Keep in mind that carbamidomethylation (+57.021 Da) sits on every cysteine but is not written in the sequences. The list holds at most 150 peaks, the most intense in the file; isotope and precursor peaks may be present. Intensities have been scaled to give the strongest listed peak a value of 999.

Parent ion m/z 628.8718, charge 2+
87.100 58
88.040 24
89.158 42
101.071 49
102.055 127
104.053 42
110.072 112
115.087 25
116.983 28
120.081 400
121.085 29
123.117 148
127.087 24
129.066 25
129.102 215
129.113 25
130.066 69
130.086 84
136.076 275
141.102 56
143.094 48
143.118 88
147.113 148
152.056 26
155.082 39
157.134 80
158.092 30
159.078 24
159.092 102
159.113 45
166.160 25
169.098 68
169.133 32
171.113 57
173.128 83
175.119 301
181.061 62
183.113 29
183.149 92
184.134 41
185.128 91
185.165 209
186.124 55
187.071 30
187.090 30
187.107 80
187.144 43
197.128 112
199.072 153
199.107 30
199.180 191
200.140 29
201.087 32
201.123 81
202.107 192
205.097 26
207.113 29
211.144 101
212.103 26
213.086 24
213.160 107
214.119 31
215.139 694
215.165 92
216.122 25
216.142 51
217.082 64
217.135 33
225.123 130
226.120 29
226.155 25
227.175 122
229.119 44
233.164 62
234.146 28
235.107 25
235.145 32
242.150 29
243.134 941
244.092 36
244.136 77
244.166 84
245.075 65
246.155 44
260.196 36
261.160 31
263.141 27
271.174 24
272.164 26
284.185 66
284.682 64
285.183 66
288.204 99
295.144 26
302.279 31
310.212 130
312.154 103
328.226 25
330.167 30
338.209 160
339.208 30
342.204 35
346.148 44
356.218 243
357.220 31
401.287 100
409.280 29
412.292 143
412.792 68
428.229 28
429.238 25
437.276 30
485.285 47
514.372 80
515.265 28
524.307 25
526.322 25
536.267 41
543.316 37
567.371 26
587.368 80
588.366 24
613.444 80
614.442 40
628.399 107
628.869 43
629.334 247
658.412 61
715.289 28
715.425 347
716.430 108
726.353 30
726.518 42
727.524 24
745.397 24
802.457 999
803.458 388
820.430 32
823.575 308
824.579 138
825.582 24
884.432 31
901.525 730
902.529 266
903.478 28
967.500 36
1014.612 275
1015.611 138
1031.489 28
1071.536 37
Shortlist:
- ELIVSGAWLIR: secure, 99%
Modifications: none
Theoretical neutral mass: 1255.7289 Da
Share of listed intensity explained: 52%
Species: Ectocarpus siliculosus
Fragment assignments: {"101.071": "int. GA-CO", "102.055": "a1", "129.066": "int. GA", "129.113": "imm(R)", "158.092": "y1-NH3", "159.092": "imm(W)", "159.113": "int. VS-CO", "169.098": "int. VS-H2O", "175.119": "y1", "185.165": "int. IV-CO", "187.107": "int. VS", "199.180": "int. LI-CO", "213.160": "int. IV", "215.139": "a2", "216.142": "a2 13C", "225.123": "b2-H2O", "227.175": "int. LI", "243.134": "b2", "244.136": "b2 13C", "271.174": "y2-NH3", "288.204": "y2", "328.226": "a3", "338.209": "b3-H2O", "356.218": "b3", "357.220": "b3 13C", "401.287": "y3", "428.229": "int. GAWL", "437.276": "b4-H2O", "524.307": "b5-H2O", "587.368": "y4", "588.366": "y4 13C", "628.869": "precursor(2+)", "715.425": "y6", "716.430": "y6 13C", "802.457": "y7", "803.458": "y7 13C", "901.525": "y8", "902.529": "y8 13C", "1014.612": "y9", "1015.611": "y9 13C"}

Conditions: Sample: Ectocarpus siliculosus. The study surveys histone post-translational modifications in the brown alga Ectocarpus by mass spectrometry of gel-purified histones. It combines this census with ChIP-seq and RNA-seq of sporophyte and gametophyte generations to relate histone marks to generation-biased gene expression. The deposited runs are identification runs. Sample details: strain: Ec32; material: histones from isolated nuclei; extract: acid-extracted histones, SDS-PAGE gel band, protease digest. The protease here was trypsin. Fragment spectra were generated by HCD and measured on Q Exactive HF-X.